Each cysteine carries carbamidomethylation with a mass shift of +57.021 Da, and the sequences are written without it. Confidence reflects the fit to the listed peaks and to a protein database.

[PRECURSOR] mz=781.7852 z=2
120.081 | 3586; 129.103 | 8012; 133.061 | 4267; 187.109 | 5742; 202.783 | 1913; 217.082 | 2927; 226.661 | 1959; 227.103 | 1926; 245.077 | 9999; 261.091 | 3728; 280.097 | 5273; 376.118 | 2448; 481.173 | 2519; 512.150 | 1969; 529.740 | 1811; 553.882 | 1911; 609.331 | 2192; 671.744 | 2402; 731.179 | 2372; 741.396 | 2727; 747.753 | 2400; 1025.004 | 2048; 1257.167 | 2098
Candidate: DEMEFTEAESNM(+15.99)N
Certainty: 90%
Mods: oxidation on M12; Formula: C61H91N15O29S2; Calculated monoisotopic mass: 1561.5549 Da; Matched intensity: 46%; Bond coverage: 5 of 12; Order not shown by the fragments: D1-E2, E4-E9, S10-N11
Assignments: 133.061 y1, 280.097 y2, 481.173 y4, 245.077 b2, 376.118 b3, 217.082 a2, 261.091 EM internal, 120.081 immonium F

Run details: Organism of origin: Trichoplusia ni. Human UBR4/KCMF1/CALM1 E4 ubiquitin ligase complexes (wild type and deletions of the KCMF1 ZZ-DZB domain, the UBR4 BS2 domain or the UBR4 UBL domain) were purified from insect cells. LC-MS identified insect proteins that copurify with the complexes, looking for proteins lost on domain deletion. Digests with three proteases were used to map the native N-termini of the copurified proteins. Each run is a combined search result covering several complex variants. Conditions of this sample: strain: High Five cells; material: purified recombinant human UBR4/KCMF1/CALM1 complex with copurified insect proteins; extract: HisTrap affinity and size-exclusion purification. Peptides were generated by digestion with Asp-N. Acquisition: HCD on Orbitrap Exploris 480.